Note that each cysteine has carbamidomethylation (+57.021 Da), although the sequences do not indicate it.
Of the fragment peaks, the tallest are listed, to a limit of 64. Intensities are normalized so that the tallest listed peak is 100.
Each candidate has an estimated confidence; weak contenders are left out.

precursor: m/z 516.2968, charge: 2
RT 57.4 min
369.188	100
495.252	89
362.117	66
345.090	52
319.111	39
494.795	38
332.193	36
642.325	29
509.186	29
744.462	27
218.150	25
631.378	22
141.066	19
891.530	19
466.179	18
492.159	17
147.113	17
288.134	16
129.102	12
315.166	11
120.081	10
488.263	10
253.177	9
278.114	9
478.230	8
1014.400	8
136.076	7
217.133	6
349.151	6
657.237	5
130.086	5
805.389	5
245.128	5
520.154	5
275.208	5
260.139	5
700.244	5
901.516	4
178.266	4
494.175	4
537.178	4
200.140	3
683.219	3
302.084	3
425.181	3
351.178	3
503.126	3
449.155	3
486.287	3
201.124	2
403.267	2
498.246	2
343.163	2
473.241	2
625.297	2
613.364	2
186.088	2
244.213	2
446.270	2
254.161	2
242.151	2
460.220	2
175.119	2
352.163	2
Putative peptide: [+43.0058]-PFLDIQKK
Chance of being right: 85%
Also possible: anything else (15%)
Modifications: carbamylation on the N-terminus; Formula: C48H78N12O13; Calculated mass: 1030.5811 Da; Matched intensity: 19%; Bond coverage: 6 of 7; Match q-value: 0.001; Protein's organism: Mus musculus; Observed mass: 1030.579 Da; Order taken from the database: D4-I5
Peak labels: y1 (147.113); y2 (275.208); y3 (403.267); y5 (631.378); y6 (744.462); y7 (891.530); y7^2 (446.270); b1 (141.066); b2 (288.134); y1-H2O (129.102); y1-NH3 (130.086); y5-H2O (613.364); a2 (260.139); immonium F (120.081)

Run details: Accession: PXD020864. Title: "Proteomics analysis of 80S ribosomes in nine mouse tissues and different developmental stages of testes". Source organism: Mus musculus. Sample conditions: material: kidney; time: adult; extract: 80S ribosome (monosome) proteins. Proteins were subjected to digestion with trypsin. Instrument = Orbitrap Fusion Lumos; fragmentation = HCD.